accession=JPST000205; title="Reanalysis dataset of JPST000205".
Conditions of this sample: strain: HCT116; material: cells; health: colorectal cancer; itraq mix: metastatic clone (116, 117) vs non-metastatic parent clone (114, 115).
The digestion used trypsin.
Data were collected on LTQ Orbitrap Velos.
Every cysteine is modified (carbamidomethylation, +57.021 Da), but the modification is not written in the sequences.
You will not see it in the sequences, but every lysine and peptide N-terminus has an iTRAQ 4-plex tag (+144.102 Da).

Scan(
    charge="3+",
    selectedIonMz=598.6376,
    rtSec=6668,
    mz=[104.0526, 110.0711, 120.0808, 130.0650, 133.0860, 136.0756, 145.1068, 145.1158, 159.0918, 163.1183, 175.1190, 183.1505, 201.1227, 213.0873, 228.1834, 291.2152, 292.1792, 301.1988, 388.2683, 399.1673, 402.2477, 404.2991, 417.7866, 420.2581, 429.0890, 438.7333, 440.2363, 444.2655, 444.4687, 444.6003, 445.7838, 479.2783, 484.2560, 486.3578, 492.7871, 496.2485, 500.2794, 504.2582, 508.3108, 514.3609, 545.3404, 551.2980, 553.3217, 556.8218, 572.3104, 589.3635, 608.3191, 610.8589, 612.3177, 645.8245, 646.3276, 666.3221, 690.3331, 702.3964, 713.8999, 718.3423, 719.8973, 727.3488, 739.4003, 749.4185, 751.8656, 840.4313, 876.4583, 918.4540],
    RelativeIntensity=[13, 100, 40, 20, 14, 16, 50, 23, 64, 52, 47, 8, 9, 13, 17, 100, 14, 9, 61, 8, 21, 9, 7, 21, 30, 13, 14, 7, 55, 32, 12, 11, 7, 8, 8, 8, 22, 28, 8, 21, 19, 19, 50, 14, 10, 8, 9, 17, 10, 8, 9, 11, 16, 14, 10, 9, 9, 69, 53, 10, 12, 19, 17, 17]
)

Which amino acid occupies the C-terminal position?
Arginine, symbol R.

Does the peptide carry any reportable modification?
None to report.

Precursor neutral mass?
Multiplying (m/z − 1.00728) by 3 gives a neutral mass of 1792.891 Da.

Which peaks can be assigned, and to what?
175.1190 [y(1) +R], 440.2363 [y(3) +QH], 553.3217 [y(4) +L], 739.4003 [y(5) +W], 876.4583 [y(6) +H], 438.7333 [y(6) 2+], 496.2485 [y(7) 2+ +D], 645.8245 [y(9) 2+ +WL], 751.8656 [y(11) 2+ +PD], 292.1792 [b(1) +F], 504.2582 [b(3) +PD], 690.3331 [b(4) +W], 918.4540 [b(6) +LD], 399.1673 [int(PDW)], 110.0711 [H immonium], 120.0808 [F immonium], 159.0918 [W immonium], 646.3276 [y(9) 2+ M+1]

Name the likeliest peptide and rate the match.
  FPDWLDHWLQHR (99%)

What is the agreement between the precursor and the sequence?
theoretical_mz=598.6379; error=-0.5 ppm.

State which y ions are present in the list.
y1, y3, y4, y5, y6, y7, y9 and y11.